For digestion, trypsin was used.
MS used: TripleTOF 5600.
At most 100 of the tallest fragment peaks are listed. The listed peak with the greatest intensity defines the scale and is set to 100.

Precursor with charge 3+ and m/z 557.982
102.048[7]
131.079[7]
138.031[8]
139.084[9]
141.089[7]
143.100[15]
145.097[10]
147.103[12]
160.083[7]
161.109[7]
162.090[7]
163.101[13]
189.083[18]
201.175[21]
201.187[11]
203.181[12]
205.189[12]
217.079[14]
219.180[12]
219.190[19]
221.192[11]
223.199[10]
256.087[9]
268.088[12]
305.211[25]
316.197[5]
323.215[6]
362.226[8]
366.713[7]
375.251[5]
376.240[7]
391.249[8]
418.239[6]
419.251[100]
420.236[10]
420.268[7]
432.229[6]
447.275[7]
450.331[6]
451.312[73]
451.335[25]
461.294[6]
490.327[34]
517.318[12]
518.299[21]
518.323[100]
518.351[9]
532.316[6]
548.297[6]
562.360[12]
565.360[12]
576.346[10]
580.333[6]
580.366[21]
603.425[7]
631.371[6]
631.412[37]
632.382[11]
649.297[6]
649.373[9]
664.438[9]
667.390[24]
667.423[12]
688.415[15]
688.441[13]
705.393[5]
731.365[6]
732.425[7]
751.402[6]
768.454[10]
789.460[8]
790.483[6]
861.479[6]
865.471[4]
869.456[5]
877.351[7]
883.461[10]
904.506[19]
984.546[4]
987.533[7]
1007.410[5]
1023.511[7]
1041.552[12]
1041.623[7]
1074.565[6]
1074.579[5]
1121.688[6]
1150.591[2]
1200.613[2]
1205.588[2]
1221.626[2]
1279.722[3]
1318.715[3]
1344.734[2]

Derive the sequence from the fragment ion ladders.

Neutral precursor mass: 1670.924 Da, from m/z 557.982 at charge 3+.

Starting from water plus a proton (19.018), the y series reads from the C-terminus:
y1 451.312: +432.294 = K(+304.21)
y2 580.366: +129.054 = E
y3 667.390: +87.024 = S
y4 768.454: +101.064 = T
y ion 1041.552: +273.098 = a gap that may be C(+57.02) + L/I, or S + W (this step gives no order)
End of the y ladder to MH+: 630.38 = unidentified residues

The b ions, taken from the N-terminus, build up from a proton (1.007):
b1 419.251: +418.244 = N with the terminal +304.21
b2 518.323: +99.072 = V
b3 631.412: +113.089 = L/I
b4 688.441: +57.029 = G
b6 904.506: +216.065 = a gap that may be D + T, or E + S (this step gives no order)
b ion 1221.626: +317.120 = a gap that may be M + W (this step gives no order)
Interval from the last b ion to the full peptide (MH+ less H2O): 432.29 = K(+304.21)

That gives [+304.2054]-NVLG{216.065}TSEK[+304.2054]; these steps do not settle the rest. L = Leu or Ile.

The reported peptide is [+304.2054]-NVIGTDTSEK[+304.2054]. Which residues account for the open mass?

216.065: TD, 216.075 by calculation
The whole peptide comes to 1670.930 Da, against 1670.924 measured.

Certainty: 0.99
Peak assignments:
b2: 518.323
b1: 419.251
y1: 451.312
b3: 631.412
a2: 490.327
whole tag: 305.211
y3: 667.390
y2: 580.366
b6: 904.506
b4: 688.441
y2-18: 562.360
y7: 1041.552
y4: 768.454
y5: 883.461
y3-18: 649.373
y7-18: 1023.511
b7-18: 987.533
a3: 603.425
y4-17: 751.402
b8-18: 1074.579
y5-18: 865.471
b9: 1221.626